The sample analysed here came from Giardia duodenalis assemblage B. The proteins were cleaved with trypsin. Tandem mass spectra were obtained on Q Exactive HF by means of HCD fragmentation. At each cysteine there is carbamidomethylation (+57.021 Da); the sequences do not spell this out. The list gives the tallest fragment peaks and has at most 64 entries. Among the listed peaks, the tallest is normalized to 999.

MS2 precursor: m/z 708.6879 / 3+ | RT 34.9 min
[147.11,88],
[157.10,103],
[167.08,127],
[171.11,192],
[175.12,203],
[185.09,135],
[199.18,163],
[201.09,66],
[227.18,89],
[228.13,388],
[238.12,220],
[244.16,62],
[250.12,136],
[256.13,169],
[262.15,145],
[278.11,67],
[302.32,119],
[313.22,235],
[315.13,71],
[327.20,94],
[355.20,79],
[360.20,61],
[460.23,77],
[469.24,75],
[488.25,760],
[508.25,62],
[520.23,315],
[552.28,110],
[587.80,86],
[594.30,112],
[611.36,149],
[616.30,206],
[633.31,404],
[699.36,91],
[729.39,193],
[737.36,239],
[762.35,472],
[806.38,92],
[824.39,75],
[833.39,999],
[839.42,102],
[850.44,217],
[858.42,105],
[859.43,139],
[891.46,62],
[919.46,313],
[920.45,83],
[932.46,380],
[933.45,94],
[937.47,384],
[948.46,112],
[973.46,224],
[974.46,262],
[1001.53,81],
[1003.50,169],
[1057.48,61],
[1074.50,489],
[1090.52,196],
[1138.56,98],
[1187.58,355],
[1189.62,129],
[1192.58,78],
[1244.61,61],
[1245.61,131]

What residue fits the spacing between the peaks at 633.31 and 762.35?
The residue mass of glutamate (E) is 129.04, which matches the gap of 129.04.

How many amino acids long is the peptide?
Length: 20 residues.

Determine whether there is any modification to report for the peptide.
No modification to report.

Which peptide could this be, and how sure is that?
IAGHETQLSPSAVAELCNAR
Estimated confidence: 0.99
Runners-up: none

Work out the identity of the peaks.
ion	m/z
int(SP-28)	157.10
int(SP-18)	167.08
y(1)	175.12
int(SP)	185.09
int(AE)	201.09
int(PSA-18)	238.12
int(PSA)	256.13
int(PSAV)	355.20
y(3)	360.20
b(9)-18^2+	460.23
b(9)^2+	469.24
b(5)	508.25
y(4)	520.23
b(11)-18^2+	552.28
b(12)-18^2+	587.80
y(11)^2+	594.30
y(5)	633.31
b(7)	737.36
y(6)	762.35
y(7)	833.39
b(8)	850.44
b(9)-18	919.46
b(9)-17	920.45
y(8)	932.46
y(17)-17^2+	933.45
b(9)	937.47
y(9)	1003.50
y(10)	1090.52
y(11)	1187.58
b(12)	1192.58
Likely co-fragmented peptide: GLGLTDELQPESR/2 at m/z 707.86, with b(2) 171.11, b(3) 228.13, y(2) 262.15, y(4) 488.25, y(5) 616.30, y(6) 729.39, y(8) 973.46, y(9) 1074.50, y(11) 1244.61